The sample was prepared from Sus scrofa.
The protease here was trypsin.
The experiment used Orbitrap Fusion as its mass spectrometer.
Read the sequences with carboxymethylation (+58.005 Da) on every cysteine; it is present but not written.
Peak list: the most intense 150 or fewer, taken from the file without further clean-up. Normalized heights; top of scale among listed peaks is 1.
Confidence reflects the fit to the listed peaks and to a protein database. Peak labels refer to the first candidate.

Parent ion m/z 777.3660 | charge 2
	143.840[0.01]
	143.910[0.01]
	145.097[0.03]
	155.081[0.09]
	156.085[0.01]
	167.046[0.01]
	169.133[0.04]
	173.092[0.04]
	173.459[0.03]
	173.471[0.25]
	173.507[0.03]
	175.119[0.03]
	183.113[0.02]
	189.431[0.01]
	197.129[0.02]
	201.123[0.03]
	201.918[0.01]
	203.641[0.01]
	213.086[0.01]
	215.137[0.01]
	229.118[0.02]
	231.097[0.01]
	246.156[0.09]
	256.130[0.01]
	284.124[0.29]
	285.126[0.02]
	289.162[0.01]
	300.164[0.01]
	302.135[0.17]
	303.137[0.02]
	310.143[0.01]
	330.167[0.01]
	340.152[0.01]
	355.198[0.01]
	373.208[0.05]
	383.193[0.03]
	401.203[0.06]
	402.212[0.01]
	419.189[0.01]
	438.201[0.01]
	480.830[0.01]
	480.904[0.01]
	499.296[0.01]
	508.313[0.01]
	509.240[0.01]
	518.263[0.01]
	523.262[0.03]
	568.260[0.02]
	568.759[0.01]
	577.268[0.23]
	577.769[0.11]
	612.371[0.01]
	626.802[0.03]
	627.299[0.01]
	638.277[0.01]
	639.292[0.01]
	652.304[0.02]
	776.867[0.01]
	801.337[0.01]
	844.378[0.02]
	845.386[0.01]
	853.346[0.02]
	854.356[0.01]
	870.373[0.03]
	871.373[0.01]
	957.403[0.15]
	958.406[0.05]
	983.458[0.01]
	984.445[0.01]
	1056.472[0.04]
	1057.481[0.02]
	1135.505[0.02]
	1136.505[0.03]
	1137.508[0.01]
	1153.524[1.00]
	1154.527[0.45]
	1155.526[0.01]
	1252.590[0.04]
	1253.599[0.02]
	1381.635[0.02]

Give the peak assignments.
175.119: y1, 289.162: y2, 523.262: y4, 652.304: y5, 870.373: y6, 957.403: y7, 1056.472: y8, 1153.524: y9, 577.268: y9^2+, 1252.590: y10, 626.802: y10^2+, 1381.635: y11, 173.092: b2, 302.135: b3, 401.203: b4, 853.346: y6-17, 1135.505: y9-18, 1136.505: y9-17, 568.260: y9-18^2+, 155.081: b2-18, 284.124: b3-18, 383.193: b4-18, 145.097: a2, 373.208: a4, 169.133: internal-VP-28, 197.129: internal-VP, 201.123: internal-EV-28, 213.086: internal-TE-18, 229.118: internal-EV, 231.097: internal-TE, 330.167: internal-TEV, 156.085: b2-18 isotope, 285.126: b3-18 isotope, 303.137: b3 isotope, 568.759: y9-18^2+ isotope, 577.769: y9^2+ isotope, 627.299: y10^2+ isotope, 854.356: y6-17 isotope, 871.373: y6 isotope, 958.406: y7 isotope, 1057.481: y8 isotope, 1137.508: y9-17 isotope, 1154.527: y9 isotope, 1155.526: y9 2nd isotope, 1253.599: y10 isotope

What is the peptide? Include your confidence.
  ATEVPVSW(+31.99)ESFNR - probable, 90%

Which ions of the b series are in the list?
b2, b3 and b4.

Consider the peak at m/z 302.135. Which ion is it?
Assignment for m/z 302.135: b3, i.e. the first 3 residues (ATE), charge 1+.